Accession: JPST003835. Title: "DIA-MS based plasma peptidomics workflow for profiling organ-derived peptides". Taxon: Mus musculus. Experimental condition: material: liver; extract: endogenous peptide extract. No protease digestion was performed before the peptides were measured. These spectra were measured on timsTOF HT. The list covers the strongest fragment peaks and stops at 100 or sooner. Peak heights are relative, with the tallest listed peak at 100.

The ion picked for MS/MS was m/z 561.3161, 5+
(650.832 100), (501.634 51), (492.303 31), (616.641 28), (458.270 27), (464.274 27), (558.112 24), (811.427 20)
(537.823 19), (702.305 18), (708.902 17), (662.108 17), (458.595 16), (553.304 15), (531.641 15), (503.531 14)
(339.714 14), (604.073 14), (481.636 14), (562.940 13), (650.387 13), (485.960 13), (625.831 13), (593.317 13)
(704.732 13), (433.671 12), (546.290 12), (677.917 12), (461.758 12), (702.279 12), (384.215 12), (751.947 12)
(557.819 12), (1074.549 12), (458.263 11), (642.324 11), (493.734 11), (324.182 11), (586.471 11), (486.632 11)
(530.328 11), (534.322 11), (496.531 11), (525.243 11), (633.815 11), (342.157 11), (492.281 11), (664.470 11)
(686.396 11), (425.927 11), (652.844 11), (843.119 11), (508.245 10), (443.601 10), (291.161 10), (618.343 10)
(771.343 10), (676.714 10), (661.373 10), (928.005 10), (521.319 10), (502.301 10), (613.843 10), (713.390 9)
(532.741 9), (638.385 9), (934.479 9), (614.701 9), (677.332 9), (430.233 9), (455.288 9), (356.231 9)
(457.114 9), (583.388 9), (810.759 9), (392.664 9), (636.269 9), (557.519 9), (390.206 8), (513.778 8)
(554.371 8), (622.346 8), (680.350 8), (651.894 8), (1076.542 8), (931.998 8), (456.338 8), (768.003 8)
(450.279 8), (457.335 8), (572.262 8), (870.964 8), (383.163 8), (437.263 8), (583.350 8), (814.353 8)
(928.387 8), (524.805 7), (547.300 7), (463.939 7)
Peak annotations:
650.832,y11++
501.634,b13+++
461.758,b8++
751.947,b13++
1074.549,y9
642.324,y11-NH3++
324.182,b6++
686.396,b12-H2O++
425.927,b11+++
928.005,b17-H2O++
713.390,b19+++
638.385,b11++
356.231,internal KNI
810.759,b21+++
931.998,y16-H2O++
463.939,b12+++
Best match: SRSSKTFKPKKNIPEGSHQYELLK, strong
Modifications: none
Elemental formula: C125H204N36O37
Calculated mass: 2801.5188 Da
Error: +9.0 ppm
Matched intensity: 23%
Backbone bonds with an ion: 8 of 23
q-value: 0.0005
Order not fixed by the main ion series: S1-T6, F7-K8, P9-K11, P14-E15, G16-Q19, Y20-E21, L22-K24